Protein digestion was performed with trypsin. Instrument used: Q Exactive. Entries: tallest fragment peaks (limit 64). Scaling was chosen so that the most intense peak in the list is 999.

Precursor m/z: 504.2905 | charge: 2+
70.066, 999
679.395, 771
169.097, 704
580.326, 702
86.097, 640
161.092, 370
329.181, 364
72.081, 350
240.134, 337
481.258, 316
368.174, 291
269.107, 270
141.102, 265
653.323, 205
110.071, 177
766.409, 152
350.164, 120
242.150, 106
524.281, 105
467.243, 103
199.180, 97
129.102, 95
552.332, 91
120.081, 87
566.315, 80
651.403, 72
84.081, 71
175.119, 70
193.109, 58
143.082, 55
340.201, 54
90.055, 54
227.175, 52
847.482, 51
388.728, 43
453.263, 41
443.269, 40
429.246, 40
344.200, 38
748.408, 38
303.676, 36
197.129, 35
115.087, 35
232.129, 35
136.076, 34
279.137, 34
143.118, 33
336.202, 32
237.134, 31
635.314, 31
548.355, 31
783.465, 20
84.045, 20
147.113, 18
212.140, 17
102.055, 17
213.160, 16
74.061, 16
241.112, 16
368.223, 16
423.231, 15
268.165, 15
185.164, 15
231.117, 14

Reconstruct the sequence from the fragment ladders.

Precursor neutral mass is 1006.566 Da (m/z 504.2905, charge state 2+).

y series, C-terminal end first, starting from the mass of water plus a proton (19.018):
y1 90.055: +71.037 = A
y2 161.092: +71.037 = A
y3 232.129: +71.037 = A
y4 329.181: +97.052 = P
MH+ minus the last y ion: 678.39 = a stretch of undetermined residues

b series | from N-terminus | start H+ (1.007):
b2 269.107: +268.100 = a gap that could be H + M
b3 368.174: +99.067 = V
b4 481.258: +113.084 = L/I
b5 580.326: +99.068 = V
b6 679.395: +99.069 = V
b8 847.482: +168.087 = a gap that could be A + P
The gap from the last b ion to the whole peptide (MH+, less water) is 142.08, which corresponds to perhaps A + A

That gives [268.100]VLVVPAAA; these steps do not settle the rest. L stands for leucine or isoleucine, which have the same mass.

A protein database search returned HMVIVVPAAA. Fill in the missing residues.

268.100: HM, 268.099 by calculation
Total: 1006.563 Da calculated, 1006.566 Da from the precursor.

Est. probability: 0.99
Peak identities: 70.066 imm P, 679.395 b6, 169.097 PA internal, 580.326 b5, 86.097 imm L/I, 161.092 y2, 329.181 y4, 72.081 imm V, 240.134 PAA internal, 481.258 b4, 368.174 b3, 269.107 b2, 141.102 PA-CO internal, 110.071 imm H, 350.164 b3-H2O, 552.332 a5, 651.403 a6, 143.082 y2-H2O, 340.201 b6(2+), 90.055 y1, 847.482 b8, 388.728 b7(2+), 453.263 a4, 443.269 MVIV internal, 344.200 MVI internal, 197.129 VP internal, 232.129 y3, 213.160 VI internal, 241.112 a2, 268.165 VPA internal, 185.164 VI-CO internal, 231.117 MV internal